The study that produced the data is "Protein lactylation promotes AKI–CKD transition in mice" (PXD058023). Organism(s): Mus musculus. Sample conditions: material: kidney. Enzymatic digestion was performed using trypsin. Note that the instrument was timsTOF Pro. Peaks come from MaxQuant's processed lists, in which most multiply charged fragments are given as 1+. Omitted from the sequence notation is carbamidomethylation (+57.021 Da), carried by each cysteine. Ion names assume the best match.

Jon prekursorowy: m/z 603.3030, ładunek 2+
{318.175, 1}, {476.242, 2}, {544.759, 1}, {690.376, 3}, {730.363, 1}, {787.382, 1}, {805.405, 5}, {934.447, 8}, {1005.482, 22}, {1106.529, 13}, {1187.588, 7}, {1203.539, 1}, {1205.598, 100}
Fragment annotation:
318.175: y(3)
476.242: y(5)
544.759: y(10)-H2O++
690.376: y(6)
730.363: b(6)
787.382: b(7)
805.405: y(7)
934.447: y(8)
1005.482: y(9)
1106.529: y(10)
1205.598: prec
Best hit: VTAEDK[+86.0368]GTGNK
Certainty: 0.90
Mods: hydroxyisobutyrylation on K6; Molecular formula: C49H84N14O21; Cleavages seen: 8 of 10; Organism: Mus musculus